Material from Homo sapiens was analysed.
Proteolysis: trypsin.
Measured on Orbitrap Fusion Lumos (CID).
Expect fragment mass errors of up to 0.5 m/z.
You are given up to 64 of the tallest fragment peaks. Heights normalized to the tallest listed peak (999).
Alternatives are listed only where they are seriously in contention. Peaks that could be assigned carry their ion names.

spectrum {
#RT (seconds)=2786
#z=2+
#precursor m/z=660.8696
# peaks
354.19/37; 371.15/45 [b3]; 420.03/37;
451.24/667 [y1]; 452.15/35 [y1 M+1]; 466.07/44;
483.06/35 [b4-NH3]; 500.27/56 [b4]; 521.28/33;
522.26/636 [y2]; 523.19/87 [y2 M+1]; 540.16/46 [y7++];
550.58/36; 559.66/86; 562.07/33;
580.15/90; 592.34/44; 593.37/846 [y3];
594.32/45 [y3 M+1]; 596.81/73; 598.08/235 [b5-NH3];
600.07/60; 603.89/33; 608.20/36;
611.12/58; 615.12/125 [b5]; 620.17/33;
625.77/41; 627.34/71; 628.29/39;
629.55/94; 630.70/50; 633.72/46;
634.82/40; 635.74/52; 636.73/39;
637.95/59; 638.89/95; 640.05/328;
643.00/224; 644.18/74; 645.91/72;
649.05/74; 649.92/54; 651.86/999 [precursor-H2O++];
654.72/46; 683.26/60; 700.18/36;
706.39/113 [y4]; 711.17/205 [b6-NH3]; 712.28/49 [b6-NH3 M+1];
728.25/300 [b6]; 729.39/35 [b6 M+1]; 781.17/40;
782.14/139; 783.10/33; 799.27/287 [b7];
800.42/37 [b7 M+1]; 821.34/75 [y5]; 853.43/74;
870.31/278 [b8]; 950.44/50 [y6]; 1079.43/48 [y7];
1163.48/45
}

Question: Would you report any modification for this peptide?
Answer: Yes. What should be reported: a TMTpro tag on K9.

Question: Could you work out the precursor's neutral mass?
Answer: Using (m/z − 1.00728) × 2, the mass is 1319.725 Da.

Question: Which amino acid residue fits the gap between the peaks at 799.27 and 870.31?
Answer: The distance between the peaks is 71.04, which fits the residue mass of alanine (A), 71.04.

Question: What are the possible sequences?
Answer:
- QLEEDIAAK(tmtpro) - 0.99